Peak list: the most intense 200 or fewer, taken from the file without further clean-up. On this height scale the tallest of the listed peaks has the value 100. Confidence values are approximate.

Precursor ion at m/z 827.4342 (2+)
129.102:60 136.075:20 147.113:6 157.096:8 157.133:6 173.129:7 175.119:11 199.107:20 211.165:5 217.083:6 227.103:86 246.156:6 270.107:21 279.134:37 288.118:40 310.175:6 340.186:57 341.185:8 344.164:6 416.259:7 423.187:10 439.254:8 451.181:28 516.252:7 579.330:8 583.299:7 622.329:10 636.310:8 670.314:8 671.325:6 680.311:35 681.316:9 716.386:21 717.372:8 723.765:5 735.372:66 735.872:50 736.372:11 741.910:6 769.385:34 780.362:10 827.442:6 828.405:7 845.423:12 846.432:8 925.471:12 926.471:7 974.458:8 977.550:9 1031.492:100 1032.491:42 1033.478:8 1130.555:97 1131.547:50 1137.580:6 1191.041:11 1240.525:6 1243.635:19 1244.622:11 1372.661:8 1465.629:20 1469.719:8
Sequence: LAPEIVGEEHYAVAR (high)
Molecular formula: C74H116N20O23
Bond coverage: 12 of 14
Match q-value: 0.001
Neutral mass: 1652.854 Da
Residues whose order the peaks leave open: L1-A2, A12-V13
Explained peaks: 1031.492 is y9, 1130.555 is y10, 735.372 is y13++, 340.186 is int(PEI), 735.872 is y13++ iso1, 1032.491 is y9 iso1, 716.386 is y6, 136.075 is Y immonium, 1243.635 is y11, 845.423 is y7, 736.372 is y13++ iso2, 175.119 is y1, 622.329 is y11++, 439.254 is int(PEIV), 974.458 is y8, 579.330 is y5, 1372.661 is y12, 846.432 is y7 iso1, 1469.719 is y13, 516.252 is y9++, 416.259 is y4, 246.156 is y2, 157.133 is a2

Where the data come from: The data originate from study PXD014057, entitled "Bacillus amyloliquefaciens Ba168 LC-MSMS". Sample source (organism): Bacillus amyloliquefaciens. Experimental condition: strain: Ba168 (CGMCC 6462); material: culture supernatant proteins; medium: inorganic nitrogen medium (glucose, ammonium sulfate); time: 72 h; extract: ammonium sulfate precipitate, tryptic digest. The protein sample was treated with trypsin for digestion. The measurements were made on Q Exactive.